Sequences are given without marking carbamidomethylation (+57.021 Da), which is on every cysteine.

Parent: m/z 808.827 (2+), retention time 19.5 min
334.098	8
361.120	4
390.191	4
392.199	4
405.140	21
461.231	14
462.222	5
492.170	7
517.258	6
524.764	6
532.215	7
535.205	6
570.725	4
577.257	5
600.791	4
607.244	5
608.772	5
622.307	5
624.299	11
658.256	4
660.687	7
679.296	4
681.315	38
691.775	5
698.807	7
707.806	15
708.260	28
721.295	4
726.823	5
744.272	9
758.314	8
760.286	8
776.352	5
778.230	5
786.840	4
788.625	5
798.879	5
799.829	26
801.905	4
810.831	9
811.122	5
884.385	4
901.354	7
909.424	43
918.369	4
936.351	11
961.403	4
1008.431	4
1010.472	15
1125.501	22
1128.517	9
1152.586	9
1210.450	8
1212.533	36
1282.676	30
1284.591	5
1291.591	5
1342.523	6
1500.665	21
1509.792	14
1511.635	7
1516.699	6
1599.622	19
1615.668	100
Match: SDMASDTVEGYANEK [near certain, 99%]
Modifications: none; Molecular formula: C65H101N17O29S; Calculated monoisotopic mass: 1615.6672 Da; Bonds covered: 10 of 14; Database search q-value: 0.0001; Source protein: Major facilitator superfamily (MFS) profile domain-containing protein (PDIGIT_LOCUS8325, A0A9W4UI05); Residues: 3-17; Neutral mass: 1615.639 Da
Assignments: 334.098 [b3], 390.191 [y3], 405.140 [b4], 461.231 [y4], 492.170 [b5], 624.299 [y5], 681.315 [y6], 698.807 [y13-H2O(2+)], 707.806 [y13(2+)], 708.260 [b7], 799.829 [prec-H2O(2+)], 909.424 [y8], 936.351 [b9], 1010.472 [y9], 1125.501 [y10], 1212.533 [y11], 1511.635 [y14-H2O]

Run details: Source species: Periconia digitata. Recorded for this sample: strain: Y3 (CNCM I-4278); material: mycelium. The proteins were cleaved with trypsin. Measured on timsTOF Pro.